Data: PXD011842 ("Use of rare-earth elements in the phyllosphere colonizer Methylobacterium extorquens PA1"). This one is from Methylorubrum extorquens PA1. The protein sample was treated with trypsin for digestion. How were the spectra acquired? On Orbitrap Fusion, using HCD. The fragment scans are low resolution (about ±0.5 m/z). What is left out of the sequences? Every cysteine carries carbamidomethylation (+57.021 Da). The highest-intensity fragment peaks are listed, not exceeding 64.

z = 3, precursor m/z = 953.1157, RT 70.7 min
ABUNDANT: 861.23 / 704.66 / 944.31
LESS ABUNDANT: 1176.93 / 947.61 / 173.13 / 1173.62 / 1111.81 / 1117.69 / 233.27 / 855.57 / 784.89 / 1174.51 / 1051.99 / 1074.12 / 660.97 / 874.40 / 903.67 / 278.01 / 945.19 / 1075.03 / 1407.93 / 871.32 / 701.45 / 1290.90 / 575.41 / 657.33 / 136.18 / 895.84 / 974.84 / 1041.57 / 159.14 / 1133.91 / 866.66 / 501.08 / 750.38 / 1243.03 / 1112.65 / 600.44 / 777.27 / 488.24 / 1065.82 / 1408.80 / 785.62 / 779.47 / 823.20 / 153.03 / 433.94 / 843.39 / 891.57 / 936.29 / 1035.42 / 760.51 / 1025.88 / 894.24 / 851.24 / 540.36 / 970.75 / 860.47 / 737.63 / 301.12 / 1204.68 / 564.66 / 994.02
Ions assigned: y6 600.44, y6^2 301.12, y7 760.51, y9 944.31, y11 1173.62, y13^2 704.66, y19^2 1051.99, y19^3 701.45, y21^2 1176.93, y21^3 784.89, y23^2 1290.90, y23^3 861.23, b2 278.01, b20^3 777.27, b4-H2O 488.24, b15-H2O^2 891.57, Imm-Y 136.18, Imm-W 159.14, y9+i 945.19, y11+i 1174.51
Rank 1: YNPMSYHNGSIWPHDNAICALGLAR, probable, 90%
PTMs: only the fixed ones | Theoretical neutral mass: 2856.3224 Da | Matched intensity: 45% | Stretches of unproven order: Y1-N2, P3-M4, S5-Y6, H7-W12, P13-H14, D15-N16, A17-I18, L21-R25